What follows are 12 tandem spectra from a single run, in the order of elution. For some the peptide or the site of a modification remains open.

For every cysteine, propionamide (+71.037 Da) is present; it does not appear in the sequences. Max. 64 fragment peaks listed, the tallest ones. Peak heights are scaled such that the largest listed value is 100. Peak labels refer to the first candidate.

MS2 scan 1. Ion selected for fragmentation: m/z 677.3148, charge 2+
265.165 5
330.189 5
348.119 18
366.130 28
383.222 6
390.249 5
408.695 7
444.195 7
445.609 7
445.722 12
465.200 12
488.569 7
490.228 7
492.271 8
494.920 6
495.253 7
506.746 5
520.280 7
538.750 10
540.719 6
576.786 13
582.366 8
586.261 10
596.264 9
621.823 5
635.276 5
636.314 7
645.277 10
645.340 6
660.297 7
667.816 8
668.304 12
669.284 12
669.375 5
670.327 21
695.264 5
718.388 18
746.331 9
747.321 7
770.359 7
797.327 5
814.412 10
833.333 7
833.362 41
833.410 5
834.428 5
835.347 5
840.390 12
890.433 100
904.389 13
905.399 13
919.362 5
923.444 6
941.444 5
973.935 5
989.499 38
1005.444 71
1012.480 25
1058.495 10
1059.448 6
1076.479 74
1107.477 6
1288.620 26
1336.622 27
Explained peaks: -
Matches: no reliable match

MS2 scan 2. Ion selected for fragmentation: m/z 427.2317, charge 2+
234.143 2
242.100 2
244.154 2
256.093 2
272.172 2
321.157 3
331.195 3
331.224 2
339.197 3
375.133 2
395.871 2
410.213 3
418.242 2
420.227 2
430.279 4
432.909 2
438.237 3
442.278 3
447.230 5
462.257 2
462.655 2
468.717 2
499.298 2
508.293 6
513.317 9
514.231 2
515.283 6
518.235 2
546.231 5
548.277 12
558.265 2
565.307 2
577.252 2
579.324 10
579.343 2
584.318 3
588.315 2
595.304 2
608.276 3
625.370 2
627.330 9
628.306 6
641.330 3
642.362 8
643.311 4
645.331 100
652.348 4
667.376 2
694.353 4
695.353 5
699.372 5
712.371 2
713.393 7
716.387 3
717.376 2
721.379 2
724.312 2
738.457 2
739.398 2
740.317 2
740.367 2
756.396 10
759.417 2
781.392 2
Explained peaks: -
Matches: no reliable match

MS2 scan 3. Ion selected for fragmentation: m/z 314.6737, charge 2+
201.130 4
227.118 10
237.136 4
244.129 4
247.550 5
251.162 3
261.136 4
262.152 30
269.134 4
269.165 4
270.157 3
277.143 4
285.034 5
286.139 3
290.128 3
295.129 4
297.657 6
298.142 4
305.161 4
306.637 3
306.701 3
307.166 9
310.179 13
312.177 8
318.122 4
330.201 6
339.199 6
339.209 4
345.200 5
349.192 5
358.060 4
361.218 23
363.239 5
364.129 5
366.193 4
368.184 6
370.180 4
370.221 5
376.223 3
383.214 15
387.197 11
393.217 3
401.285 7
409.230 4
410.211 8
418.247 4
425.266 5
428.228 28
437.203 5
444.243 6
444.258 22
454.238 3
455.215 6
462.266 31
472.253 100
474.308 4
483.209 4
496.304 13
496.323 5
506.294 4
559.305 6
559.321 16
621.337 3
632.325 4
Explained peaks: -
Matches: none found

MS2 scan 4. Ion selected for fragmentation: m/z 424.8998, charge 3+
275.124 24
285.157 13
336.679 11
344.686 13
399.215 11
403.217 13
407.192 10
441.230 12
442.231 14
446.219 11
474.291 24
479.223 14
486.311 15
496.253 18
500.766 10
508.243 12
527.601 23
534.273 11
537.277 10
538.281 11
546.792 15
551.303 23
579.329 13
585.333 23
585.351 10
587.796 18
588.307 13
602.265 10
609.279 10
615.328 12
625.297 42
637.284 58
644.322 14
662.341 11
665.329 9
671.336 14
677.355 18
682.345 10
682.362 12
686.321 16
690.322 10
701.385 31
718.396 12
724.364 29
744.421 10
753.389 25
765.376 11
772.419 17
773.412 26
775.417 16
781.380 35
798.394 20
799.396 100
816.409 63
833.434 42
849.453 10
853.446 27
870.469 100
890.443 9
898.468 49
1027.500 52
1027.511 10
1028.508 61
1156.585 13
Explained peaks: -
Matches: none found

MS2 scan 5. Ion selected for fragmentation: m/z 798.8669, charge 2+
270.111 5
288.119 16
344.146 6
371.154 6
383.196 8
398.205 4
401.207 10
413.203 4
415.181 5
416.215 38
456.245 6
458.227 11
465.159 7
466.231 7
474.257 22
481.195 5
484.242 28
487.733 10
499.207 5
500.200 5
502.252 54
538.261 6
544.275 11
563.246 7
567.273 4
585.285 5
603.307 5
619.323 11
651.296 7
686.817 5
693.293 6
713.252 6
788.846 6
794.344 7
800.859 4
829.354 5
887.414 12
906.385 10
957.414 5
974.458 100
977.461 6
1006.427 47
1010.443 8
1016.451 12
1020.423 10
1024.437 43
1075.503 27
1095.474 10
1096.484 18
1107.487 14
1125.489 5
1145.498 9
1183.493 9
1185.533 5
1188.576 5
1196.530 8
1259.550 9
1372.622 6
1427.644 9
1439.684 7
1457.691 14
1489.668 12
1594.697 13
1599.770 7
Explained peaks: -
Matches: unidentified

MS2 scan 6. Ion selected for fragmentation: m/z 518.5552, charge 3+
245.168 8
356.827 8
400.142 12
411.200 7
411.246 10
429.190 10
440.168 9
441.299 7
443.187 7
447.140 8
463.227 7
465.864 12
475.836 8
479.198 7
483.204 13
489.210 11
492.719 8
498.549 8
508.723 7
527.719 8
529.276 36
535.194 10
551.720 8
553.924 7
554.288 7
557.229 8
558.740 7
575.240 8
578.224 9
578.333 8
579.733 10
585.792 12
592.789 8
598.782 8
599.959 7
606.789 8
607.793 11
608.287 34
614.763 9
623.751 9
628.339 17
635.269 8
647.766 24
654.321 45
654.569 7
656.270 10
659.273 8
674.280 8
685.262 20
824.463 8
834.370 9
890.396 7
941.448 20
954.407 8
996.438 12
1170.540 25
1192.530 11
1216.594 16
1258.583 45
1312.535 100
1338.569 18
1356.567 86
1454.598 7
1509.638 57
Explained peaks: -
Matches: unassigned

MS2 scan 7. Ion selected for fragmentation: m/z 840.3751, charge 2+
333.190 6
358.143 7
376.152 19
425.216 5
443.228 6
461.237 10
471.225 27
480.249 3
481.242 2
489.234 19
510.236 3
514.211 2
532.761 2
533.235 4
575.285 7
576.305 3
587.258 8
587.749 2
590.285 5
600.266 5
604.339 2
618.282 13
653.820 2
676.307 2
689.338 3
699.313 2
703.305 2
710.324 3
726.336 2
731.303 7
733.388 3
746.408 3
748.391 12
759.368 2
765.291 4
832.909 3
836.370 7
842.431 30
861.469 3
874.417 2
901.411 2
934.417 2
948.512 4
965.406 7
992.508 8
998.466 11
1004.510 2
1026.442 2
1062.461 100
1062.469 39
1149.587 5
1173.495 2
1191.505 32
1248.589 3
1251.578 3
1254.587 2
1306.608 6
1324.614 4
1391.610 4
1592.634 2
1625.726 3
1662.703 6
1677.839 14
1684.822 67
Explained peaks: -
Matches: unassigned

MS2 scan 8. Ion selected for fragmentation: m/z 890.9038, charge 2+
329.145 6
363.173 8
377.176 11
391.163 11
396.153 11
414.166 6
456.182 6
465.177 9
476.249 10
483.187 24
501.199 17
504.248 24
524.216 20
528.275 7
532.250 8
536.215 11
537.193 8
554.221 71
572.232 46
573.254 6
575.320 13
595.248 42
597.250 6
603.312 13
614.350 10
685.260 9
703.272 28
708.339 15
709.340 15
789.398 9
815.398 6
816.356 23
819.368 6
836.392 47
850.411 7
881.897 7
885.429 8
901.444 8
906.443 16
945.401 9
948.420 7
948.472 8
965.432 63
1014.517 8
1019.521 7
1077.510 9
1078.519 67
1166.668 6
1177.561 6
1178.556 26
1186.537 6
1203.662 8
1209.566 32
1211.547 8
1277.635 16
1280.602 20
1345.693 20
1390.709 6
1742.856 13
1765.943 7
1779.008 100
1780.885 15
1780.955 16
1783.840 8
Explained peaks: -
Matches: no peptide assigned

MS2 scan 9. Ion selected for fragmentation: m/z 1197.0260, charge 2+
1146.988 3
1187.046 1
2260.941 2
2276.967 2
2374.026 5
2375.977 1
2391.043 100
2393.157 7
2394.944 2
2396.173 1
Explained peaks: -
Matches: unassigned

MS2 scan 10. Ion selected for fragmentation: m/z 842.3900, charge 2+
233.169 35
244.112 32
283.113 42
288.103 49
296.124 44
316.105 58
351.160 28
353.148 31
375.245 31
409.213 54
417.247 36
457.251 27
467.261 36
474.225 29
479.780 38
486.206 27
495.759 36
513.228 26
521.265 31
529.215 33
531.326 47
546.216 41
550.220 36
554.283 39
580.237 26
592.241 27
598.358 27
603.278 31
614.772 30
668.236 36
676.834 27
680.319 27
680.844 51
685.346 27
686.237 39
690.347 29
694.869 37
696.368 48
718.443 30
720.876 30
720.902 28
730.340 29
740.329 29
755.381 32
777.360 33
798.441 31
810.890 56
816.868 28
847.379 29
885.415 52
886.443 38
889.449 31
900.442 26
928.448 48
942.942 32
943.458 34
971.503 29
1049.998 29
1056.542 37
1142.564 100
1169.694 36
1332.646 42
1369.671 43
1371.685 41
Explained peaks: -
Matches: not identified

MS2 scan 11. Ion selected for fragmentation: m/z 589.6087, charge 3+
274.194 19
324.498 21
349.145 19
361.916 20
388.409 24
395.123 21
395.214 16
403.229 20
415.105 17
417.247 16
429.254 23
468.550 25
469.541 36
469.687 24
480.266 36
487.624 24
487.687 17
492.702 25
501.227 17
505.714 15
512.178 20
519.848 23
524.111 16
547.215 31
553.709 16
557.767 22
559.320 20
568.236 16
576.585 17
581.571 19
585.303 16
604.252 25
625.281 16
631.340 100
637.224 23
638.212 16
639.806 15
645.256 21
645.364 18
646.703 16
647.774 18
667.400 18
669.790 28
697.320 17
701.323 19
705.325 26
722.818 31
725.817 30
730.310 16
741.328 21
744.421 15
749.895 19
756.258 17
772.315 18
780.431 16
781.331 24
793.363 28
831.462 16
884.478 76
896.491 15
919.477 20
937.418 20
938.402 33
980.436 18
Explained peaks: -
Matches: no reliable match

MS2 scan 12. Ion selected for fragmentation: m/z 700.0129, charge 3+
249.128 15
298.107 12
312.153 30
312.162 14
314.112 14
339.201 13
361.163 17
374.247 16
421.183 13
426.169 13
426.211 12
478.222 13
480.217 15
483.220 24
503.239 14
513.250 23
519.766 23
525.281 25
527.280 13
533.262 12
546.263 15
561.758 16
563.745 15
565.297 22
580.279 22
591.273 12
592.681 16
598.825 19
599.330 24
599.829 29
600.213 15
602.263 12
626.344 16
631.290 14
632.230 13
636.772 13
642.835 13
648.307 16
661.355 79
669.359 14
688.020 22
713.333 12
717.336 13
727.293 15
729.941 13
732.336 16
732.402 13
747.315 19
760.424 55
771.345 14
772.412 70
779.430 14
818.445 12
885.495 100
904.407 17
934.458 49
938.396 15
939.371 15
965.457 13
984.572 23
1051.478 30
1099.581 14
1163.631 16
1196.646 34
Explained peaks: -
Matches: none found

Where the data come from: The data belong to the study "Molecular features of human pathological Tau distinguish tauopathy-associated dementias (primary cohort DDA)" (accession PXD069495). Species sampled: Homo sapiens. Sample details: material: cerebral cortex; clinical group: chronic traumatic encephalopathy; extract: sarkosyl-insoluble fraction. Digestion enzyme: trypsin. Measurements were performed with timsTOF Pro as the instrument.